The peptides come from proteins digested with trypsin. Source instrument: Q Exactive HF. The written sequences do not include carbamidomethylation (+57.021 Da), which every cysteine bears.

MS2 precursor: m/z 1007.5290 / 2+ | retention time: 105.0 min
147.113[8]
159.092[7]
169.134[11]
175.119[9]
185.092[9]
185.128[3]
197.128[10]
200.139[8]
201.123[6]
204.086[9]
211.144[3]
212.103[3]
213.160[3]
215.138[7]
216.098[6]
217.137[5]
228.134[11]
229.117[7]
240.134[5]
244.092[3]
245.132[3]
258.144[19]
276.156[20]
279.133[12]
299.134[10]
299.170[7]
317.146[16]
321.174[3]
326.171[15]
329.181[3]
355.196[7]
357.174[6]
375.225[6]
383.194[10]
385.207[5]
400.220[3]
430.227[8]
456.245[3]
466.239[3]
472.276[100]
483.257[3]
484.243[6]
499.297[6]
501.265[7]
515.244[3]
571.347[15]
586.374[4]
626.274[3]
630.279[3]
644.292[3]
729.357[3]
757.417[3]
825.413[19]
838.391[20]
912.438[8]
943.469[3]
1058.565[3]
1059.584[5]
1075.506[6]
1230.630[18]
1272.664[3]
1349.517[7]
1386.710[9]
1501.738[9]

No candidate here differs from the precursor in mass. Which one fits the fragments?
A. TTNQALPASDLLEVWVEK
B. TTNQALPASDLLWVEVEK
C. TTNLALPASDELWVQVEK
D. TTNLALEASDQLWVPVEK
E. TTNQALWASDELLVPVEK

Selected: D, TTNLALEASDQLWVPVEK.

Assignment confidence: 0.99
Peak assignments: y1 at 147.113, immonium W at 159.092, internal VP-CO at 169.134, b2-H2O at 185.092, internal LA at 185.128, internal VP at 197.128, internal NL-CO at 200.139, internal VE-CO at 201.123, internal TN at 216.098, internal NL at 228.134, internal VE at 229.117, internal DQ at 244.092, y2-H2O at 258.144, y2 at 276.156, b3-H2O at 299.134, internal NLA at 299.170, b3 at 317.146, internal PVE at 326.171, internal TNL at 329.181, internal DQL at 357.174, y3 at 375.225, internal ALEA at 385.207, internal TNLA at 400.220, b4 at 430.227, y4 at 472.276, b5-H2O at 483.257, b5-NH3 at 484.243, b5 at 501.265, y5 at 571.347, y6 at 757.417